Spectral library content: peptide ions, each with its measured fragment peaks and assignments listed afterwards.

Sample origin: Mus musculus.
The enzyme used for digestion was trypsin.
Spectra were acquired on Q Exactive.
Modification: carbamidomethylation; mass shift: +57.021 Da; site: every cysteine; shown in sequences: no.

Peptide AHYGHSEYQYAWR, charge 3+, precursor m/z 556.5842
101.071 13 immonium Q
102.055 7 immonium E
110.072 100 immonium H
129.102 43
130.086 23
136.076 67 immonium Y
136.087 15
147.113 30
158.092 8 y1-17
166.061 14
175.119 34 y1
181.109 19 a2
192.077 28
195.088 10 int GH
209.103 57 b2
237.122 7
260.197 27
291.624 7
292.128 10 int YQ
317.175 17
340.139 7
344.171 13 a3
358.150 16 int HYG
361.198 14 y2
372.166 7 b3
432.236 36 y3
467.216 14
495.213 14 int HYGH
538.255 31 a5
566.246 34 b5
574.220 10
595.299 82 y4
597.295 10
625.283 8 a6
635.265 22 b6-18
653.279 30 b6
693.271 11
705.348 9
706.331 31 y5-17
711.280 16
723.357 49 y5
726.340 10
754.320 17
764.309 23 b7-18
782.322 37 b7
797.374 11
886.421 58 y6
898.431 13
899.421 11
917.389 20 a8
945.380 15 b8
962.415 9
1015.464 29 y7
1061.490 13
1073.448 9 b9
1102.493 54 y8
1162.533 12
1221.536 19 y9-18
1239.552 12 y9
1282.592 8
1423.597 10
1441.623 8 y11-18
1459.648 8 y11
1568.708 11
P(correct): 0.99

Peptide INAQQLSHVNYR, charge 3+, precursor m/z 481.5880
101.071 12 immonium Q
102.055 8
110.071 12 immonium H
120.081 24
129.102 24
130.086 30
136.075 16 immonium Y
147.112 23
157.097 7
157.133 100
170.092 12
173.128 9
175.105 12
175.120 19 y1
183.112 13
185.128 29
187.144 13
200.102 7
201.123 9
203.101 8
215.137 8
218.095 9
228.134 10 b2
229.118 7
234.144 19
246.181 13
251.103 10
279.097 21
286.139 7
288.202 17
300.155 11
305.181 27
315.176 11
344.679 7 y5^2+
369.177 9
375.222 7
392.181 16
418.263 9
452.223 15 y3
504.276 29
545.327 27
551.292 23 y4
581.328 17
583.333 9
603.318 22
615.310 17
633.319 41
658.417 14
680.345 7
688.351 25 y5
696.354 31
697.355 67
716.403 30
746.399 14
759.459 21
775.382 52 y6
811.445 8
824.486 14
857.422 7
888.469 29 y7
999.498 26 y8-17
1016.526 18 y8
1109.546 13
1127.558 20 y9-17
P(correct): 0.99

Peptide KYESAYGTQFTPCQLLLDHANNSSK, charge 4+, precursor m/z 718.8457
101.071 7 immonium Q
110.071 4 immonium H
115.087 3
120.081 23 immonium F
129.102 12 y1-18
136.075 18 immonium Y
147.112 3 y1
221.128 4 int FT-28
230.094 5 int PC-28
234.144 3 y2
243.133 3
249.123 2 int FT
258.090 10 int PC
289.095 4 int CQ
295.139 3
304.129 2
386.148 13 int PCQ
402.179 3 int CQL
421.207 3 b3
435.219 3 y4
471.237 2
499.232 10 int PCQL
549.262 6 y5
551.278 3 a5
575.291 3
579.275 13 b5
612.320 5 int PCQLL
620.298 9 y6
658.423 3
688.373 3
710.308 3
714.344 3 prec-18^4+
742.340 12 b6
757.356 18 y7
757.491 3
781.358 3
800.380 5
840.423 5
854.384 5
855.373 3
872.383 17 y8
875.409 3
882.394 14 b8-18
899.416 8
900.408 7 b8
968.443 4 y9-17
978.479 2
985.465 20 y9
1004.453 3
1010.454 8 b9-18
1028.465 14 b9
1081.532 3 y10-17
1098.551 18 y10
1177.486 3
1211.635 10 y11
1322.670 9 y12-17
1339.693 7 y12
1499.727 18 y13
1579.755 9 y14-17
1596.777 100 y14
1697.815 20 y15
1826.874 4 y16-18
1844.898 6 y16
1894.926 8
P(correct): 0.99

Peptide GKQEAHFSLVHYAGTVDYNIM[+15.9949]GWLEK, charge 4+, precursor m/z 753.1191
110.071 13 immonium H
120.081 4 immonium F
129.102 12 y1-18
130.086 4 y1-17
136.075 39 immonium Y
147.112 8 y1
159.091 8 immonium W
169.133 6
197.128 5
213.086 12
251.102 4
258.144 6 y2-18
276.155 6 y2
326.169 5
371.239 4
389.242 7 y3
391.142 4 int M[+15.9949]GW
430.208 4
529.274 5
550.297 5
621.335 5
632.338 20 y5
651.319 7 b6
678.356 5
715.376 14 y6-64
727.347 6
744.332 5
779.373 30 y6
792.398 24
798.387 5 b7
828.464 7 y7-64
841.391 11
892.458 14 y7
954.473 14
987.443 5
988.542 5
998.500 5 b9
1004.477 19
1006.494 9 y8
1097.569 14 b10
1117.562 10
1167.585 5
1206.632 6 a11
1216.624 5 b11-18
1234.623 25 b11
1314.645 5
1369.684 8
1397.697 21 b12
1465.700 10
1468.712 20 b13
1482.741 49
1504.897 5
1525.745 15 b14
1608.786 37 b15-18
1626.792 21 b15
1678.862 11
1707.847 12 b16-18
1725.869 10 b16
1792.961 4
1822.881 9 b17-18
1840.890 100 b17
2003.963 16 b18
2100.980 6 b19-17
2117.992 36 b19
P(correct): 0.99

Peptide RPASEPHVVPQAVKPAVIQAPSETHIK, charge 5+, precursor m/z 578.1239
101.071 4 immonium Q
110.071 4 immonium H
120.081 6
129.102 3 y1-18
141.102 1 int PA-28
147.113 1 y1
169.097 4 int PA
175.119 3
177.102 3
205.097 2
207.098 2
226.118 2 int PQ
233.164 2
268.165 4 int PAV
284.171 1
297.156 2 int PQA
385.255 2
396.223 2 int VPQA
396.261 2 int AVKP
484.251 1
498.303 2 y4
524.245 1 b5-17
524.309 1
541.273 5 b5
541.356 11
552.240 4 int PSETH
597.337 1
627.346 2 y5
637.322 2
639.352 2
665.323 4 int PSETHI
714.375 6 y6
747.388 5 a7
770.326 1
775.384 20 b7
791.479 2
802.417 5
811.428 30 y7
874.451 18 b8
882.467 5 y8
904.564 1
933.453 4
945.533 3
952.477 2
973.520 31 b9
980.468 2
1032.608 1
1137.545 2
1154.574 100
1198.628 4 b11
1269.666 10 b12
1340.737 1 a13
1368.730 11 b13
1385.756 2
1435.631 1
1453.648 2
1496.833 3 b14
1595.890 2
1608.890 2
1664.932 4 b16
1735.991 4 a17
1763.984 13 b17
1849.069 2 a18
1877.066 4 b18
P(correct): 0.99

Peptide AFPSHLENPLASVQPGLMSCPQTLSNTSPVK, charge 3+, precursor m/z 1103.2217
101.071 5 immonium Q
110.072 6 immonium H
120.081 17 immonium F
129.102 5 y1-18
136.075 8
147.112 10 y1
155.081 12 int PG
159.112 7 int SV-28
175.119 5
187.107 8 int SV
191.117 8 a2
219.112 5 b2
226.118 7 int QP
228.133 4 int VQ
268.165 17 int PGL
315.166 5 int SVQ
327.167 5 b6^2+
343.235 17 y3
351.202 12
379.198 8
388.192 8
389.179 6
444.733 4
510.238 7
539.787 16
540.279 8
564.274 5 int PSHLE
618.277 6
628.246 5
632.815 5 b12^2+
645.358 10 y6
653.337 7 b6
678.317 13 int PSHLEN
730.359 9
732.390 25 y7
782.381 18 b7
811.375 4
843.444 5
845.467 10 y8
879.421 4
896.422 48 b8
909.942 15
946.509 15 y9
959.491 6
993.463 25 b9
1028.516 14
1106.547 22 b10
1171.629 100 y11
1177.591 31 b11
1246.607 51 b12-18
1264.618 9 b12
1265.589 8
1283.612 4
1331.655 26 y12
1345.671 21 b13-18
1363.676 6 b13
1418.683 40 y13
1491.749 16 b14
1492.740 18 b14 isotope
1549.711 23 y14
1816.859 32
1816.892 61 y17
1927.935 17 y18-17
3083.339 6
P(correct): 0.99